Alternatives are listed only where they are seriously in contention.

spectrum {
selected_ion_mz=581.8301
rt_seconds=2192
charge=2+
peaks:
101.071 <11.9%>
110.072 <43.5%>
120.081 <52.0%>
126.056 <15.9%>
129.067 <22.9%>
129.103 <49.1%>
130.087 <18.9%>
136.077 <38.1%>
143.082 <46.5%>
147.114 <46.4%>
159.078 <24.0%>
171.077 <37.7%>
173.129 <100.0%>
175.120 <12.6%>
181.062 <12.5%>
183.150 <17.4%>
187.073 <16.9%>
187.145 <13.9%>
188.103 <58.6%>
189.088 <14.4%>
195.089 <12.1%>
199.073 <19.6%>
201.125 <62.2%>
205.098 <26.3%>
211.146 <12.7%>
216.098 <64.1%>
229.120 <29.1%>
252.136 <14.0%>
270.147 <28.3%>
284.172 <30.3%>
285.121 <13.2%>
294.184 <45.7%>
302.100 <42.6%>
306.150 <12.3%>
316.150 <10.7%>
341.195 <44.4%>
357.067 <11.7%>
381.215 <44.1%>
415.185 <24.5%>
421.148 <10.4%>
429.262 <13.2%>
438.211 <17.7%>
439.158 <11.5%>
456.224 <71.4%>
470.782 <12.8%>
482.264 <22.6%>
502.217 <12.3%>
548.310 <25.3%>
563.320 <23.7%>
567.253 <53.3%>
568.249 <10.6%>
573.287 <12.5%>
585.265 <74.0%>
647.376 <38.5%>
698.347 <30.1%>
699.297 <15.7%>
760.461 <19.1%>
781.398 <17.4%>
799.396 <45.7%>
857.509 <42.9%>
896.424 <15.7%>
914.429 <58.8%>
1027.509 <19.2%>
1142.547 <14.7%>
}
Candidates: {"TGFIPVSIGGSK": 0.65, "TGFPIVSIGGSK": 0.25}
Observed mass: 1161.646 Da
Matched peaks, assuming the first: y1+ = 147.114, y6+ = 548.310, y7+ = 647.376, y9+ = 857.509, y9++ = 429.262, b2+ = 159.078, b3+ = 306.150, y1-H2O+ = 129.103, y1-NH3+ = 130.087, imm. F = 120.081

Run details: Species of origin: Saccharomyces cerevisiae. Protease used: trypsin. Frag. method: HCD.